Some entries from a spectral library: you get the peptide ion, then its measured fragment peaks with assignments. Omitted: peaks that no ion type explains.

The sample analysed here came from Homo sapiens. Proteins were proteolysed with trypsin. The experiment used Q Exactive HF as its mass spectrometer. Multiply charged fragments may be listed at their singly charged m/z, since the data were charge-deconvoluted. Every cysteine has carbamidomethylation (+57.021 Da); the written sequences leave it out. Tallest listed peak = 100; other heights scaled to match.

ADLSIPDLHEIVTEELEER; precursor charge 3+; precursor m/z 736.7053
159.077	16	a2
173.128	37	int. LS-CO
175.119	34	y1
183.112	18	int. LS-H2O
187.071	35	b2
201.124	56	int. LS
213.086	25	int. PD
229.116	14	int. DL
251.150	19	int. LH
267.108	19	int. HE
300.156	24	b3
304.161	26	y2
326.172	18	int. IPD
369.178	66	b4-H2O
380.192	18	int. LHE
387.187	22	b4
433.206	11	y3
463.230	27	int. PDLH
482.258	11	b5-H2O
546.284	12	y4
592.268	54	int. PDLHE
675.334	35	y5
705.354	24	int. PDLHEI
846.409	14	y14-NH3^2+
905.419	87	y7
1004.484	62	y8
1117.573	68	y9
1246.605	75	y10
1383.673	49	y11
1708.838	100	y14
Assignment confidence: near certain, 99%

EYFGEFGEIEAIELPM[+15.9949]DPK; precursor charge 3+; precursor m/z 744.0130
147.112	20	y1
244.164	67	y2
265.117	29	a2
293.114	9	b2
314.171	13	int. IEA
334.139	32	int. FGE
360.122	76	int. PM[+15.9949]D
422.166	16	b3-H2O
479.185	7	b4-H2O
497.203	8	b4
506.220	8	y4
539.278	25	y5-CH4SO
603.280	100	y5
652.364	11	y6-CH4SO
716.362	32	y6
781.411	11	y7-CH4SO
845.409	30	y7
894.496	10	y8-CH4SO
958.478	11	y8
959.376	20	b8
Assignment confidence: near certain, 99%

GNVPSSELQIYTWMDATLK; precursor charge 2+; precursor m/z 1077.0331
147.112	13	y1
155.045	19	b2-NH3
172.071	100	b2
185.090	17	int. PS
217.081	13	int. SE
254.113	23	b3-NH3
271.140	15	b3
361.241	15	y3
401.165	50	int. PSSE
432.281	24	y4
547.309	13	y5
642.310	20	int. PSSELQ
678.344	24	y6
864.418	22	y7
912.438	16	b9
965.469	49	y8
1128.534	99	y9
1241.616	25	y10
1369.669	18	y11
1482.747	21	y12
1882.888	31	y16
Assignment confidence: near certain, 99%

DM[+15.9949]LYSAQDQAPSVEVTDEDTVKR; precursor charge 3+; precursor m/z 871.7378
157.096	3	int. PS-CO
175.119	13	y1
185.093	6	int. PS
199.069	4	b2-CH4SO
200.103	4	int. AQ
201.123	4	int. VT
229.119	5	int. VE
244.093	13	int. QD
261.125	4	int. M[+15.9949]L
263.069	76	b2
284.159	3	int. PSV
312.155	5	b3-CH4SO
315.129	12	int. AQD
358.140	3	b3-H2O
372.149	7	int. QDQ
376.152	38	b3
402.161	4	int. SAQD
413.202	5	int. PSVE
443.184	4	int. AQDQ
503.328	13	y4
511.217	5	int. M[+15.9949]LYS
618.347	5	y5
747.398	13	y6
773.385	4	y14^2+
862.411	14	y7
963.475	29	y8
1062.533	15	y9
1191.591	17	y10
1290.643	4	y11
1377.662	7	y12
1456.736	4	y13-H2O
1474.734	100	y13
1545.760	12	y14
Assignment confidence: near certain, 99%